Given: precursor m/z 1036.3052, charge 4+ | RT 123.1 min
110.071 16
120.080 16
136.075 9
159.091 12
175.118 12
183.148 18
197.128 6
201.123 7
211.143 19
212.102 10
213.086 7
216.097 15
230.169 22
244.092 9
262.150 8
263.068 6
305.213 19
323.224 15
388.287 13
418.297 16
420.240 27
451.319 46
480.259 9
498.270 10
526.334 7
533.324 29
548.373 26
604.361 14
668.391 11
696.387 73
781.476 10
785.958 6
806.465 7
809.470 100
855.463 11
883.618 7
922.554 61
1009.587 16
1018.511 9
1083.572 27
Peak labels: y1 at 451.32, y2 at 883.62, y8++ at 785.96, b1 at 420.24, b2 at 533.32, b3 at 696.39, b4 at 809.47, b5 at 922.55, b6 at 1009.59, a3 at 668.39, a4 at 781.48, internal PI-CO at 183.15, internal VP at 197.13, internal IS at 201.12, internal PI at 211.14, internal SQ at 216.10, internal DQ at 244.09, internal M[Oxidation]D at 263.07, internal PIWT at 498.27, imm F at 120.08, imm Y at 136.08, imm W at 159.09, cleaved tag at 305.21
Likeliest peptide: [TMTpro]-DLYLISQM[Oxidation]DSDQFVPIWTVANMEEIK[TMTpro]K[TMTpro] (75%) / [TMTpro]-DLYLISQMDSDQFVPIWTVANM[Oxidation]EEIK[TMTpro]K[TMTpro] (10%)
These differ only in where the modification sits.
Source protein: La-related protein 4 (Larp4, Q8BWW4); Position in protein: 135-161; Protein's organism: Mus musculus

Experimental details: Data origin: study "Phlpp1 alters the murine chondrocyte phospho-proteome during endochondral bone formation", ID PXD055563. Sample source (organism): Mus musculus. Experimental condition: material: chondrocytes; extract: total protein (unenriched); fraction: 09. Proteins were cut into peptides with trypsin. These spectra were measured on Orbitrap Fusion Lumos.